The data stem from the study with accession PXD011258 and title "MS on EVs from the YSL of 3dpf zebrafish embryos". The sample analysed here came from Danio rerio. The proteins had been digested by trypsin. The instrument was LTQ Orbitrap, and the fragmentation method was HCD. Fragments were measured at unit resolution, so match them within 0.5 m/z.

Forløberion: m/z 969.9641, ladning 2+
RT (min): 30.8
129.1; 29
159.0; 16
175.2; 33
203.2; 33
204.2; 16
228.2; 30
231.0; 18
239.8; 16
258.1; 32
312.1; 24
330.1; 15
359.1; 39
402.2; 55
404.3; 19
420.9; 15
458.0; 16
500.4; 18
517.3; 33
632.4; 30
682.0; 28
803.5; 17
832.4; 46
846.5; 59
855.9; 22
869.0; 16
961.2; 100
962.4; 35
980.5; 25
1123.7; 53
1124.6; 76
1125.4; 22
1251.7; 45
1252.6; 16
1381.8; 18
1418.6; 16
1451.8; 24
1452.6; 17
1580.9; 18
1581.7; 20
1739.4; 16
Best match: MVQEAEKYKAEDDVQR - 99%
Chemical formula: C81H131N23O30S
Monoisotopic mass: 1937.9153 Da
Precursor error: -0.8 ppm
Intensity explained: 53%
Cleavages seen: 10 of 15
Residues whose order the peaks leave open: M1-V2, A5-E6, Y8-K9, A10-E11, V14-Q15
Peak identities:
- 961.2: p-H2O 2+
- 402.2: y_3
- 1123.7: y_9
- 832.4: y_7
- 1251.7: y_10
- 359.1: b_3
- 175.2: y_1
- 203.2: a_2
- 517.3: y_4
- 632.4: y_5
- 682.0: y_11-H2O 2+
- 1451.8: y_12
- 1581.7: y_13 iso1
- 1580.9: y_13
- 231.0: b_2
- 500.4: y_4-NH3
- 1452.6: y_12 iso1
- 1252.6: y_10 iso1